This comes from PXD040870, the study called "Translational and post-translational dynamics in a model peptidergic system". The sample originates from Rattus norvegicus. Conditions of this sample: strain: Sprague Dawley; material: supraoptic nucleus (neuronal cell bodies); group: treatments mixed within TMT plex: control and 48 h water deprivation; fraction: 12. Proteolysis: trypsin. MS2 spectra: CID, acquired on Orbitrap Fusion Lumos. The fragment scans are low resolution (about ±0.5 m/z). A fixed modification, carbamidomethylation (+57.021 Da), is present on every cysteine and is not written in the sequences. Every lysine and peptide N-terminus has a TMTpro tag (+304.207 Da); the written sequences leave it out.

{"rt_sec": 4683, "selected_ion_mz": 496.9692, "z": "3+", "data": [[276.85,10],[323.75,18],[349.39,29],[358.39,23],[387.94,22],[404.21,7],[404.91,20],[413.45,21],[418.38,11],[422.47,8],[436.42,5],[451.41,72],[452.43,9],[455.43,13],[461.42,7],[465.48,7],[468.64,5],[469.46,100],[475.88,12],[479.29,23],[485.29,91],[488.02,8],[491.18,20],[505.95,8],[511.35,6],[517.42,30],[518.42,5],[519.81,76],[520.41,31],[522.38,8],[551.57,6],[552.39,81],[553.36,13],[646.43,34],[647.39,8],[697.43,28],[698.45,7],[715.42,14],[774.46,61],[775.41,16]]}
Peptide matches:
#1 LVEQYTK (near certain, 99%)
Modifications: only the fixed ones; Molecular formula: C56[13C]14H115N11[15N]4O19; Monoisotopic mass: 1487.8845 Da; Precursor mass error: +0.9 ppm; Backbone bonds with an ion: 6 of 6; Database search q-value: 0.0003; Source protein: Splicing factor 3A subunit 1 (Sf3a1, D3ZQM0); Species: Rattus norvegicus; Observed mass: 1487.886 Da; Order not shown by the fragments: none
Ions assigned: 451.41 y1, 552.39 y2, 276.85 y2^2, 715.42 y3, 358.39 y3^2, 422.47 y4^2, 418.38 b1, 517.42 b2, 646.43 b3, 323.75 b3^2, 774.46 b4, 387.94 b4^2, 469.46 b5^2, 519.81 b6^2, 697.43 y3-18, 413.45 y4-18^2, 491.18 prec-18^3, 452.43 y1 isotope, 518.42 b2 isotope, 553.36 y2 isotope, 647.39 b3 isotope, 775.41 b4 isotope